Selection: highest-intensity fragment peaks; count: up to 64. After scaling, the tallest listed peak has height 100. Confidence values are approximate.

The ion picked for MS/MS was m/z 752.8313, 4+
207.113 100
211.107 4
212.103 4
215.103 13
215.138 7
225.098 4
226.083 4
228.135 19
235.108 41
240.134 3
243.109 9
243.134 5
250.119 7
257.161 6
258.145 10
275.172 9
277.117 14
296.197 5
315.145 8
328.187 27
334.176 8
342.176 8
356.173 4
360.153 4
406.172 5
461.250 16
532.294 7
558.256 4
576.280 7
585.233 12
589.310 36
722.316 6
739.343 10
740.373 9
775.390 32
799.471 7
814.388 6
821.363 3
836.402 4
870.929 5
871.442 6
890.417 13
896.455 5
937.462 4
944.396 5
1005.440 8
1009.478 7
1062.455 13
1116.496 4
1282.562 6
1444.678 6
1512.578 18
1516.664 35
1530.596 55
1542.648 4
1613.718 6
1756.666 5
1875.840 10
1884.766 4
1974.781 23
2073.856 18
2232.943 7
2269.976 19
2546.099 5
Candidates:
#1 SFVQNYPVVSIEDPFDQDDWGAWQK, carrying a calcium ion in place of two protons (+37.947 Da) at an undetermined site: fairly high, 90%
Source protein: Alpha-enolase (Eno1, P17182)
Location: 282-306
Neutral mass: 3007.296 Da
Peak annotations:
207.113 100 a2
211.107 4 unknown
212.103 4 unknown
215.103 13 unknown
215.138 7 IE-CO internal
225.098 4 unknown
226.083 4 unknown
228.135 19 VQ internal
235.108 41 b2
240.134 3 unknown
243.109 9 QN internal
243.134 5 IE internal
250.119 7 unknown
257.161 6 y2-H2O
258.145 10 y2-NH3
275.172 9 y2
277.117 14 unknown
296.197 5 PVV internal
315.145 8 WQ internal
328.187 27 unknown
334.176 8 b3
342.176 8 VQN internal
356.173 4 unknown
360.153 4 PFD internal
406.172 5 QNY internal
461.250 16 y3
532.294 7 y4
558.256 4 unknown
576.280 7 b5
585.233 12 unknown
589.310 36 y5
722.316 6 b6-NH3
739.343 10 b6
740.373 9 unknown
775.390 32 y6
799.471 7 unknown
814.388 6 unknown
821.363 3 unknown
836.402 4 b7
870.929 5 unknown
871.442 6 unknown
890.417 13 y7
896.455 5 unknown
937.462 4 unknown
944.396 5 unknown
1005.440 8 y8
1009.478 7 unknown
1062.455 13 unknown
1116.496 4 unknown
1282.562 6 unknown
1444.678 6 unknown
1512.578 18 unknown
1516.664 35 b13
1530.596 55 unknown
1542.648 4 unknown
1613.718 6 b14
1756.666 5 y14-H2O
1875.840 10 unknown
1884.766 4 unknown
1974.781 23 y16
2073.856 18 y17
2232.943 7 unknown
2269.976 19 y19
2546.099 5 unknown

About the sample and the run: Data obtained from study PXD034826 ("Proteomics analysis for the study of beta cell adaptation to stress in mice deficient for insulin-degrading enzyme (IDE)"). Source organism: Mus musculus. The protease used was trypsin. Mass spectrometer: timsTOF. Where isotope peaks gave a fragment's charge, it was converted to its singly charged m/z.